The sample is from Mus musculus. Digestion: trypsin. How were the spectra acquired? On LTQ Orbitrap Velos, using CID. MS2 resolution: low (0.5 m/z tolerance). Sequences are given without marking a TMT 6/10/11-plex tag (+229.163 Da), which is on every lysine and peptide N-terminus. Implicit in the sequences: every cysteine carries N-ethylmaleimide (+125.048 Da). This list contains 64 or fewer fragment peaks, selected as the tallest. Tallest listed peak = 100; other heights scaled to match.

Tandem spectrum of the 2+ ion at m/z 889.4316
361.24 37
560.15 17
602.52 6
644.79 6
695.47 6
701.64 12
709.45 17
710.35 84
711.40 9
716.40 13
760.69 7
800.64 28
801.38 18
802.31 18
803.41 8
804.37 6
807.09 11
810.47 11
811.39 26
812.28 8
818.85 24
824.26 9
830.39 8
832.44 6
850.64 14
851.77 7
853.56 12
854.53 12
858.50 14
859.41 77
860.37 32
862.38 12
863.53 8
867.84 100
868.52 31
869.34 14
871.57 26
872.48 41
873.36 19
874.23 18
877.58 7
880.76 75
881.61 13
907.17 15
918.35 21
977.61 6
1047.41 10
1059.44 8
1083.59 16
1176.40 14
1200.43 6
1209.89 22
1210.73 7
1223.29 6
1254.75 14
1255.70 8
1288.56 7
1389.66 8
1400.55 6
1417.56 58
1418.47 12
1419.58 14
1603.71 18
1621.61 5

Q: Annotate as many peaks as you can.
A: 361.24: y2 +WR, 918.35: y6, 1047.41: y7 +E, 1176.40: y8 +E, 1419.58: y10 +SR, 710.35: y10++, 1288.56: b8, 644.79: b8++, 1417.56: b9 +E, 709.45: b9++, 1603.71: b10 +W, 1400.55: b9-NH3, 832.44: a5, 1389.66: a9, 880.76: precursor-H2O++, 1418.47: b9 isotope

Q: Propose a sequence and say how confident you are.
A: ESREENWQEWR, probability 0.99

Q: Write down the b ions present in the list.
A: b8, b9 and b10.